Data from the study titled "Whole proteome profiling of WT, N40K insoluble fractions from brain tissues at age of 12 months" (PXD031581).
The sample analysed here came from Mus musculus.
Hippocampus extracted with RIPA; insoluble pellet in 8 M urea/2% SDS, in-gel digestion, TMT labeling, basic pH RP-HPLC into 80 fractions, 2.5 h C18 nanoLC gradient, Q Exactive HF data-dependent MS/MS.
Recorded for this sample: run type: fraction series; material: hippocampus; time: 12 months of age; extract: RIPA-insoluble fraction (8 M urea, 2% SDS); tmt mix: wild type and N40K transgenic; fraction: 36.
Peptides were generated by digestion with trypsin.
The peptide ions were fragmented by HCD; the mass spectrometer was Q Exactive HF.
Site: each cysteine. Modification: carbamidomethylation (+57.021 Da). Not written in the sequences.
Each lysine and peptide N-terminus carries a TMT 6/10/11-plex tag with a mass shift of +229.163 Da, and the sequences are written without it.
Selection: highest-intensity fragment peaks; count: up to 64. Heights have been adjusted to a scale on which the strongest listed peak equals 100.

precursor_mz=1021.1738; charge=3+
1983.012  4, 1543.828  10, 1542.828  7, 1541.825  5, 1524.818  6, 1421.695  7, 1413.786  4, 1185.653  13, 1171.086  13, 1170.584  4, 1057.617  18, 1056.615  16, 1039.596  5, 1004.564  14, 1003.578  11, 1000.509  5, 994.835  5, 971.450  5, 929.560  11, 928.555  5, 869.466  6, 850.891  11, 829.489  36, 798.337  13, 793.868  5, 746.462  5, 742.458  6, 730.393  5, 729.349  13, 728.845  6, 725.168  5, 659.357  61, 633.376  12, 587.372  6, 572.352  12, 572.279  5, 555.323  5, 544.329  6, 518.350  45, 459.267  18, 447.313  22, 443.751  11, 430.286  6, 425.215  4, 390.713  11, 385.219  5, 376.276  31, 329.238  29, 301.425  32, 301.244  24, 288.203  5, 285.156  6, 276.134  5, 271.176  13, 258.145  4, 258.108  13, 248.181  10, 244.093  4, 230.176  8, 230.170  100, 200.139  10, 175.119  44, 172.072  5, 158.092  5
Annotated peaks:
| m/z | ion |
|---|---|
| 175.119 | y1 |
| 288.203 | y2 |
| 459.267 | y4 |
| 572.352 | y5 |
| 742.458 | y7 |
| 829.489 | y8 |
| 928.555 | y9 |
| 1056.615 | y10 |
| 1185.653 | y11 |
| 1541.825 | y14 |
| 329.238 | b1 |
| 430.286 | b2 |
| 544.329 | b3 |
| 659.357 | b4 |
| 730.393 | b5 |
| 443.751 | b6++ |
| 158.092 | y1-NH3 |
| 271.176 | y2-NH3 |
| 385.219 | y3-NH3 |
| 555.323 | y5-NH3 |
| 1039.596 | y10-NH3 |
| 869.466 | b6-NH3 |
| 301.244 | a1 |
| 172.072 | GN internal |
| 244.093 | EN internal |
| 258.108 | EQ internal |
| 258.145 | SGI internal |
| 285.156 | IGN internal |
| 230.170 | cleaved tag |
| 1057.617 | y10 isotope |
| 1542.828 | y14 isotope |
| 1543.828 | y14 2nd isotope |
Best candidate: VTNDARENEM[+15.9949]DENLEQVSGIIGNLR 99%
Mods: oxidation on M10; Formula: C122[13C]4H210N37[15N]O48S; Error: +0.4 ppm; Bonds covered: 16 of 24; Protein: Synaptosomal-associated protein 25 (Snap25, P60879); Position in protein: 137-161; Protein's organism: Mus musculus; Order not fixed by the main ion series: E7-D11, E12-L14, G19-I20, G22-N23